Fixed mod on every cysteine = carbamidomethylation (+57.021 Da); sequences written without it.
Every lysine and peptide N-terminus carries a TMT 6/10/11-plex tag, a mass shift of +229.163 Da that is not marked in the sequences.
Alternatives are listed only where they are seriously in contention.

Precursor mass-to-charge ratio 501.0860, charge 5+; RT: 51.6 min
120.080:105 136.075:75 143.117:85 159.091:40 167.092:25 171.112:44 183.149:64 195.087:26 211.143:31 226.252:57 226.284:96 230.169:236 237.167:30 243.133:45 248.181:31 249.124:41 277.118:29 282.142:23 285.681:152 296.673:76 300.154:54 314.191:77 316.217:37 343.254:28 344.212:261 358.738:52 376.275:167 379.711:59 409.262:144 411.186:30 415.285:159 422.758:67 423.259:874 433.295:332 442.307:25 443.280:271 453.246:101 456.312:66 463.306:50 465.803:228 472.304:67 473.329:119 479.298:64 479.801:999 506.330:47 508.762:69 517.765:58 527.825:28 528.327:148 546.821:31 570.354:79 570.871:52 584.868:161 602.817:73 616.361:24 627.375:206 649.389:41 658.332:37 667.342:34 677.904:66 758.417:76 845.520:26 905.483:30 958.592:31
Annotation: y1 at 376.28; y2 at 433.30; y3 at 570.35; y3++ at 285.68; y4 at 627.38; y4++ at 314.19; y5 at 758.42; y5++ at 379.71; y6 at 905.48; y6++ at 453.25; y7++ at 517.77; y9++ at 602.82; y10++ at 667.34; b2++ at 358.74; b3++ at 423.26; b4 at 958.59; b4++ at 479.80; b5++ at 528.33; b6++ at 584.87; b7++ at 649.39; b8++ at 677.90; y2-H2O at 415.29; y7-H2O++ at 508.76; y10-H2O++ at 658.33; int. GL-CO at 143.12; int. GH-CO at 167.09; int. GL at 171.11; int. IP-CO at 183.15; int. GH at 195.09; int. IP at 211.14; int. EI at 243.13; int. EF-CO at 249.12; int. EF at 277.12; int. IEG-H2O at 282.14; int. IEG at 300.15; immonium F at 120.08; whole tag at 230.17
Putative peptide: EKEIPIEGLEFMGHGK
Assignment confidence: 0.99
Modifications: only the fixed ones; Chemical formula: C105[13C]12H188N23[15N]3O31S; Calculated mass: 2500.3968 Da; Mass error: -1.3 ppm; Matched intensity: 70%; Bond coverage: 14 of 15; Taxon: Homo sapiens; Residues the ladder does not order: E1-K2

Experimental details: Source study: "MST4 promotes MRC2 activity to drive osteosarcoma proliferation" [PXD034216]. Sample species: Homo sapiens. Experimental condition: strain: SaOS-2; material: osteosarcoma cells; tmt mix: MST4 overexpression and empty vector control, three replicates each. Proteolysis was carried out with trypsin. Mass spectrometer: Orbitrap Fusion. Fragmentation method: HCD.